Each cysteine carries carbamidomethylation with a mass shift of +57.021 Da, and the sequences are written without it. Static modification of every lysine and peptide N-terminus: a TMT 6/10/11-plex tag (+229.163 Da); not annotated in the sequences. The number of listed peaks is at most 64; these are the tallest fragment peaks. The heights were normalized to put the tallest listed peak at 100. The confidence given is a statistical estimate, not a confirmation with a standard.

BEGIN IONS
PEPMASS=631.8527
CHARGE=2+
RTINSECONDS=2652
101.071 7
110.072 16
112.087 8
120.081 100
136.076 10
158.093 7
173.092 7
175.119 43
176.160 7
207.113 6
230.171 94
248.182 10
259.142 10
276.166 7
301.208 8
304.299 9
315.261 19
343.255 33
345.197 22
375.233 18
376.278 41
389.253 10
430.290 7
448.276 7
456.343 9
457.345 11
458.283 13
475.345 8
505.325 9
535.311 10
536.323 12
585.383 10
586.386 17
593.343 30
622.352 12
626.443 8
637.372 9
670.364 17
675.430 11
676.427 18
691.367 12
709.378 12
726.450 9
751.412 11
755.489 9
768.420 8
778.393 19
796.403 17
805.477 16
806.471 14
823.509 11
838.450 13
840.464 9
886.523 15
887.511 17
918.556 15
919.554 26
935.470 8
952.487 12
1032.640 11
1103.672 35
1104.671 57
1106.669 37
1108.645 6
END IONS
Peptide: DLPDGLFTR
Certainty: 99%
Mods: only the fixed ones | Monoisotopic mass: 1261.6869 Da | Matched intensity: 35% | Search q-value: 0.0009 | Observed mass: 1261.691 Da
What each peak is:
112.09 → immonium R-NH3
120.08 → immonium F
158.09 → y1-NH3
175.12 → y1
230.17 → whole tag
259.14 → y2-NH3
276.17 → y2
345.20 → b1
430.29 → a2
458.28 → b2
536.32 → y4
593.34 → y5
670.36 → b4
709.38 → b5-H2O
840.46 → b6
Likely co-fragmented peptide: AFSSSSFNSNTFLTR (3+, m/z 632.32): y3 389.25, b2 448.28, b3 535.31, y5 637.37, y6 751.41, b6 796.40, y8 952.49

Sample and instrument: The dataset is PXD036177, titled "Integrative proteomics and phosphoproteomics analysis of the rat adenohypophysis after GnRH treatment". The sample comes from Rattus norvegicus. Sample conditions: material: adenohypophysis; multiplexed conditions: negative control and GnRH (gonadorelin) treated. Proteins were proteolysed with trypsin. How were the spectra acquired? On Q Exactive HF, using HCD.